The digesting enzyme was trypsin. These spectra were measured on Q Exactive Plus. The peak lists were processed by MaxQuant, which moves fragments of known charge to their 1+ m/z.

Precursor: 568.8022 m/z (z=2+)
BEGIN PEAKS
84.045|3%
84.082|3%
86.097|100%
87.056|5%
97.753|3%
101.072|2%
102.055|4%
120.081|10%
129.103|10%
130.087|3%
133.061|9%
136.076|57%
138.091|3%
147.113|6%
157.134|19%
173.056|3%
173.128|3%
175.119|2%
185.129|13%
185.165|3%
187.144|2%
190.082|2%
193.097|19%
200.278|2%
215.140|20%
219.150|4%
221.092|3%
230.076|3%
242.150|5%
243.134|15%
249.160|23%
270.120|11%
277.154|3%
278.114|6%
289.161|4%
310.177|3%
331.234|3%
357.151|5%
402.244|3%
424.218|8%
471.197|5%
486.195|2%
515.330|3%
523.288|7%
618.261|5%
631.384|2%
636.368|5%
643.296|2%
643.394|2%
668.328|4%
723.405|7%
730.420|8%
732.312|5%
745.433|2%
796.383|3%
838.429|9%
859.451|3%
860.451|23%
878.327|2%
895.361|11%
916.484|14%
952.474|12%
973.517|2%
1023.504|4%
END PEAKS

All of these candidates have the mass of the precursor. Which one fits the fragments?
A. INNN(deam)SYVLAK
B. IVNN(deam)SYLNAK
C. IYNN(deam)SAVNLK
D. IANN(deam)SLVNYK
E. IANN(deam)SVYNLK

It's D: IANN(deam)SLVNYK. Counting the matched b and y ions gives 3 for A, 2 for B, 5 for C, 10 for D and 7 for E.

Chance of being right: 0.95
Ion assignments:
* 84.082 = imm. K-17
* 86.097 = imm. L/I
* 87.056 = imm. N
* 129.103 = y1-18
* 130.087 = y1-17
* 136.076 = imm. Y
* 147.113 = y1
* 157.134 = a2
* 185.129 = b2
* 230.076 = internal NN(deam)
* 278.114 = internal NY
* 310.177 = y2
* 424.218 = y3
* 523.288 = y4
* 636.368 = y5
* 723.405 = y6
* 838.429 = y7
* 952.474 = y8
* 1023.504 = y9